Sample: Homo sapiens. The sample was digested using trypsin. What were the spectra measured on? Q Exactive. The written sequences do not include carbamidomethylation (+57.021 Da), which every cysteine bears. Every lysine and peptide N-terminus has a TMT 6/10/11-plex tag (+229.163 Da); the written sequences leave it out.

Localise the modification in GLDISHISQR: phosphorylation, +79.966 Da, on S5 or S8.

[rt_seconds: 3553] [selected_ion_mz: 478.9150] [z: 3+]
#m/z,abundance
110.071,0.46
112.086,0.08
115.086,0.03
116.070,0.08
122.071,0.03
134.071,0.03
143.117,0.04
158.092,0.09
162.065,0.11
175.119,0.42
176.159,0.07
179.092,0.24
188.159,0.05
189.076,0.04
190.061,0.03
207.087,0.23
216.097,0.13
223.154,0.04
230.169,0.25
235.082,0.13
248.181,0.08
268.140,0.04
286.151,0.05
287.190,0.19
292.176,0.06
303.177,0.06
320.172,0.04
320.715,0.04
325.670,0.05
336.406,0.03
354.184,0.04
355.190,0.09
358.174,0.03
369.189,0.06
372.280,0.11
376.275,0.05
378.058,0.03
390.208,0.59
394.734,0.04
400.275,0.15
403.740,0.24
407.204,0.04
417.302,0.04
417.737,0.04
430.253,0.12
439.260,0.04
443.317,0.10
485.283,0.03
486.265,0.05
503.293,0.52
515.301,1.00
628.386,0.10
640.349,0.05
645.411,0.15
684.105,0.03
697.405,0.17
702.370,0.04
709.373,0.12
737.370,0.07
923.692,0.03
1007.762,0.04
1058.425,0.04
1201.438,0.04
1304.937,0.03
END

With the modification at S5, the peptide reads GLDIS[Phospho]HISQR. When tested against y3 at 390.208, y4 at 503.293 and y5 at 640.349, the placement at S5 holds and the placement at S8 does not.

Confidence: 0.99
Fragment ions:
- 175.12: y1
- 303.18: y2
- 390.21: y3
- 503.29: y4
- 640.35: y5
- 287.19: b1
- 400.28: b2
- 515.30: b3
- 628.39: b4
- 158.09: y1-17
- 286.15: y2-17
- 485.28: y4-18
- 486.27: y4-17
- 709.37: y6-98
- 355.19: y6-98^2
- 697.41: b5-98
- 417.74: b6-98^2
- 372.28: a2
- 216.10: internal-SQ
- 110.07: immonium H
- 112.09: immonium R-17
- 230.17: cleaved tag